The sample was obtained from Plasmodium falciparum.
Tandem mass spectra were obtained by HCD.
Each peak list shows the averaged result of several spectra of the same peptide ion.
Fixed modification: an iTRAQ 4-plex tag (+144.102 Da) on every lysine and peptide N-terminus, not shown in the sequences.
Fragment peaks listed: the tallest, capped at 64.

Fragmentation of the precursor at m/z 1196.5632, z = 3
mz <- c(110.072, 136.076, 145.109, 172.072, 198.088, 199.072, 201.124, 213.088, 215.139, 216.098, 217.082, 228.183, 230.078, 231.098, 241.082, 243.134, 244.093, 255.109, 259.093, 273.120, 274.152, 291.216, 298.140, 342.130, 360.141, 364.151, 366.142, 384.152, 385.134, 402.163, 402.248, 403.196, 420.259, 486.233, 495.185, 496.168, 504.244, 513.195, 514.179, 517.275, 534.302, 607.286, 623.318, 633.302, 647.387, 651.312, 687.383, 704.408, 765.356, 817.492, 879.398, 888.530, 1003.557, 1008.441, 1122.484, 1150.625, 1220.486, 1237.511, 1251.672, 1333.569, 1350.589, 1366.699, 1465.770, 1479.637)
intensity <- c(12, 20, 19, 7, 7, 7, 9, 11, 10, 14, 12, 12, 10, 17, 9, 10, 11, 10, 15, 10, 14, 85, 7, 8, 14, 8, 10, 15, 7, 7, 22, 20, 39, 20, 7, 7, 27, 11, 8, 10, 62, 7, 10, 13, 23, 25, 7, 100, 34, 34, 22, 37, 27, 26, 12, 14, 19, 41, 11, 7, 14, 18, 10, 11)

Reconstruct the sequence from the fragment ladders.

The precursor at m/z 1196.5632 with charge 3+ has a neutral mass of 3586.668 Da.

y series (read from the C-terminus; start 19.018, water plus a proton):
y1 291.216: +272.198 = K(+144.10)
y2 420.259: +129.043 = E
y3 534.302: +114.043 = N
y4 647.387: +113.085 = L/I
y5 704.408: +57.021 = G
y6 817.492: +113.084 = L/I
y7 888.530: +71.038 = A
y8 1003.557: +115.027 = D
y9 1150.625: +147.068 = F
y10 1251.672: +101.047 = T
y11 1366.699: +115.027 = D
y12 1465.770: +99.071 = V
How far from the last y ion to MH+? 2121.91 = an unassigned stretch

Stepping through the b ions from the N-terminus, beginning from a proton (1.007):
b1 274.152: +273.145 = E with the terminal +144.10
b2 403.196: +129.044 = E
b3 504.244: +101.048 = T
b4 651.312: +147.068 = F
b5 765.356: +114.044 = N
b6 879.398: +114.042 = N
b7 1008.441: +129.043 = E
b8 1122.484: +114.043 = N
b9 1237.511: +115.027 = D
b10 1350.589: +113.078 = L/I
b11 1479.637: +129.048 = E

Between the cleavages of b 1479.637 and y 1465.770, by the precursor mass: 643.28 = an unassigned stretch

Together the steps give EETFNNENDLE[643.28 Da]VDTFDALGLNEK, with each open stretch written as its mass. Mass does not tell L from I, so L stands for either.

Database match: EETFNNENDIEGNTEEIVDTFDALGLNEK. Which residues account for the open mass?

Gap 643.28 -> GNTEEI (643.281)
Whole peptide: calculated 3586.668 Da, measured 3586.668.

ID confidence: confident, 99%
Annotated peaks: 704.408 -> y5, 291.216 -> y1, 534.302 -> y3, 1237.511 -> b9, 420.259 -> y2, 888.530 -> y7, 765.356 -> b5, 817.492 -> y6, 504.244 -> b3, 1003.557 -> y8, 1008.441 -> b7, 651.312 -> b4, 647.387 -> y4, 879.398 -> b6, 402.248 -> y2-H2O, 486.233 -> b3-H2O, 403.196 -> b2, 1220.486 -> b9-NH3, 145.109 -> whole tag, 1366.699 -> y11, 231.098 -> internal ET, 259.093 -> internal EE, 1150.625 -> y9, 360.141 -> internal TEE, 216.098 -> internal NT, 1350.589 -> b10, 274.152 -> b1, 633.302 -> b4-H2O, 217.082 -> internal DT, 1122.484 -> b8, 1479.637 -> b11, 213.088 -> internal ET-H2O, 244.093 -> internal NE, 1251.672 -> y10, 230.078 -> internal ND, 623.318 -> a4, 517.275 -> y3-NH3, 1465.770 -> y12, 273.120 -> internal GNT, 243.134 -> internal IE, 215.139 -> internal IE-CO, 255.109 -> internal GNT-H2O, 241.082 -> internal EE-H2O, 342.130 -> internal TEE-H2O, 364.151 -> internal DTF, 1333.569 -> b10-NH3, 199.072 -> internal DT-H2O, 198.088 -> internal NT-H2O, 402.163 -> internal EGNT, 687.383 -> y5-NH3, 172.072 -> internal GN